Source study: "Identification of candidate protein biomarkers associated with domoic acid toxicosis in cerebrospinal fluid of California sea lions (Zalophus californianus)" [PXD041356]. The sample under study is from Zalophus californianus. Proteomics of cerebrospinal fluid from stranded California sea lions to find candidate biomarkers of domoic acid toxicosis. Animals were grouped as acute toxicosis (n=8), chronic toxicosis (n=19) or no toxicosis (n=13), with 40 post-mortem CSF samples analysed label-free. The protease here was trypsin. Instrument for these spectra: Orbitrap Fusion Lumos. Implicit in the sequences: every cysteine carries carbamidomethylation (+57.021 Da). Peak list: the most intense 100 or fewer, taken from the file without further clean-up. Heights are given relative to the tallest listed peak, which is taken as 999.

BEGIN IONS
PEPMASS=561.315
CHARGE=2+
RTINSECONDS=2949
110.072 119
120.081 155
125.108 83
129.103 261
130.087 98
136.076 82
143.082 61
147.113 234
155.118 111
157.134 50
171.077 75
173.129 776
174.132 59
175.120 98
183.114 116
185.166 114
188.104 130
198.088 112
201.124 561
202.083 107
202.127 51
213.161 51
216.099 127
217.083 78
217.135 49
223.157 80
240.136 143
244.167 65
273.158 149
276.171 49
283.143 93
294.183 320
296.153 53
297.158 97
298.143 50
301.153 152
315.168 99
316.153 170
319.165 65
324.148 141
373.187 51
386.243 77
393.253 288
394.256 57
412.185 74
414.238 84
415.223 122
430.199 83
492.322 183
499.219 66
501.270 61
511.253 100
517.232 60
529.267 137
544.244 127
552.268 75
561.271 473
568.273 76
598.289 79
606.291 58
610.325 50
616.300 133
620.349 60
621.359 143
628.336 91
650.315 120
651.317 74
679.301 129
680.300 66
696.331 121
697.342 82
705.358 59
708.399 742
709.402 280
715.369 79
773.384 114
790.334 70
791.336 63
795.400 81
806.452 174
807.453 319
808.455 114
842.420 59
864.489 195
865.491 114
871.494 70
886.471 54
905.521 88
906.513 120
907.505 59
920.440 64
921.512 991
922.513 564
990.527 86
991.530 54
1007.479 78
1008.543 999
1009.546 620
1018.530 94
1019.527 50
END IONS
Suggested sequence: LSGGVSEVVFK - very strong
PTMs: none | Elemental formula: C51H84N12O16 | Calculated mass: 1120.6128 Da | Matched intensity: 60% | Bond coverage: 10 of 10 | Source protein: Receptor-type tyrosine-protein phosphatase zeta (PTPRZ1, A0A6J2BJJ7) | Position in protein: 112-122 | Taxon: Zalophus californianus | Precursor neutral mass: 1120.615 Da
Ions assigned: 1008.543 (y10), 921.512 (y9), 173.129 (a2), 708.399 (y6), 1009.546 (y10 13C), 922.513 (y9 13C), 201.124 (b2), 294.183 (y2), 393.253 (y3), 709.402 (y6 13C), 129.103 (y1-18), 147.113 (y1), 864.489 (y8), 492.322 (y4), 316.153 (int VSE), 120.081 (F immonium), 301.153 (int SGGV), 621.359 (y5), 240.136 (b3-18), 415.223 (int VSEV), 183.114 (b2-18), 865.491 (y8 13C), 202.083 (int SGG), 315.168 (b4), 130.087 (y1-17), 297.158 (b4-18), 990.527 (y10-18), 414.238 (b5), 217.083 (int SE), 386.243 (a5), 501.270 (b6), 174.132 (a2 13C), 394.256 (y3 13C), 991.530 (y10-18 13C), 202.127 (b2 13C), 298.143 (int VSE-18), 276.171 (y2-18)